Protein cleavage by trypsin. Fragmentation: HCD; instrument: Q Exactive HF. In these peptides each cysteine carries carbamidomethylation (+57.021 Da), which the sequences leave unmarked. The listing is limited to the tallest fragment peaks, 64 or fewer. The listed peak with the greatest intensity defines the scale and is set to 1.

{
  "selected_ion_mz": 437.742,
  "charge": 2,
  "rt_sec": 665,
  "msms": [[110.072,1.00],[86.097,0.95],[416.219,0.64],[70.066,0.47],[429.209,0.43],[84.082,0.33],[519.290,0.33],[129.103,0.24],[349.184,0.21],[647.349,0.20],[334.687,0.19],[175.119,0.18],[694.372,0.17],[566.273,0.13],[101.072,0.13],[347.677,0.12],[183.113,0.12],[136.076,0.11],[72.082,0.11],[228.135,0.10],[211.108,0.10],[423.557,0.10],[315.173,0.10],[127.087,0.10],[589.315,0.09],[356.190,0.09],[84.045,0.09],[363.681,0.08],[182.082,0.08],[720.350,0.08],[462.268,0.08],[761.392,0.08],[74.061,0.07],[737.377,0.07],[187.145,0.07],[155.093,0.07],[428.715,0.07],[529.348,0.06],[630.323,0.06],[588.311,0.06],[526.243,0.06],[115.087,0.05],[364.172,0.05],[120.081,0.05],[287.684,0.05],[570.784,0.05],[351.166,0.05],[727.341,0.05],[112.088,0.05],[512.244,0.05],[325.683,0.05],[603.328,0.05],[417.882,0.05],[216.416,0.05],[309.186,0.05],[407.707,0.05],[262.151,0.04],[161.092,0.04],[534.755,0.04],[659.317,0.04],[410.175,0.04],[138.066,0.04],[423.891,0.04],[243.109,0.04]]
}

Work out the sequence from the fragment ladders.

Since the precursor at m/z 437.742 has charge 2+, its neutral mass is 873.469 Da.

From a start of water plus a proton (19.018), the y ions read from the C-terminal end:
y1 175.119: +156.101 = R
y2 262.151: +87.032 = S
y3 349.184: +87.033 = S
y4 462.268: +113.084 = L/I
y5 519.290: +57.022 = G
y6 647.349: +128.059 = Q
y7 761.392: +114.043 = N
Mass difference, last y ion to MH+: 113.08 = L/I

b ladder as read from the N-terminus, with a proton (1.007) as the base:
b2 228.135: +227.128 = a mass that would fit A + R, or L/I + N, or Q + V
b3 356.190: +128.055 = Q

Matched peptide: LNQGLSSR. Calculated mass: 873.467 Da. The masses do not tell L from I, so that choice is not read from the ladders.

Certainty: 0.99
Assigned peaks:
immonium Q-NH3: 84.045
immonium L/I: 86.097
immonium Q: 101.072
immonium R-NH3: 112.088
y1: 175.119
b2-NH3: 211.108
b2: 228.135
y2: 262.151
y6-H2O++: 315.173
y3: 349.184
b3: 356.190
y4: 462.268
y5: 519.290
y6-NH3: 630.323
y6: 647.349
y7: 761.392